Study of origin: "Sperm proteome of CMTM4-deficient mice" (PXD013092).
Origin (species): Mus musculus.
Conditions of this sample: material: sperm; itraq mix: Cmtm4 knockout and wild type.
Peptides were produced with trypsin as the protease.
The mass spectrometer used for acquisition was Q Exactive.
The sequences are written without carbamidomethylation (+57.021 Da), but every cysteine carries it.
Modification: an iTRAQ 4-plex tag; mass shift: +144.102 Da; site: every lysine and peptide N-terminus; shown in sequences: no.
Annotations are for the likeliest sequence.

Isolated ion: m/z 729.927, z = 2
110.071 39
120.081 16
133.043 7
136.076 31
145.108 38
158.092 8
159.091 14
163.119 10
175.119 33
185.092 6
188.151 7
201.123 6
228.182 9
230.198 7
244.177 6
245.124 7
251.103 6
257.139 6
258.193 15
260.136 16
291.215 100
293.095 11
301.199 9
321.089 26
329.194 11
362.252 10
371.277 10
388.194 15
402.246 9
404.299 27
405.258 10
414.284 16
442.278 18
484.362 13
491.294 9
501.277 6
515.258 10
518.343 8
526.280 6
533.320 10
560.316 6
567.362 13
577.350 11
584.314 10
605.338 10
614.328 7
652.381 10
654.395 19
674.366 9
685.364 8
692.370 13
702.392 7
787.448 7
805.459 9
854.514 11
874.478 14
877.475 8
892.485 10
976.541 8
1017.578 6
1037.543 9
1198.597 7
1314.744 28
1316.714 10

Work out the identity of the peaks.
291.215	y1 +K
404.299	y2 +I
567.362	y3 +Y
654.395	y4 +S
854.514	y6 +SL
1017.578	y7 +Y
329.194	b2 +PS
442.278	b3 +L
605.338	b4 +Y
692.370	b5 +S
805.459	b6 +L
892.485	b7 +S
674.366	b5-H2O
787.448	b6-H2O
874.478	b7-H2O
1037.543	b8-H2O
301.199	a2
414.284	a3
577.350	a4
136.076	Y immonium
145.108	whole tag

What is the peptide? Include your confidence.
1. PSLYSLSYIK	0.99

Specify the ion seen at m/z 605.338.
m/z 605.338 is identified as b4, representing the first 4 residues (PSLY), charge 1+.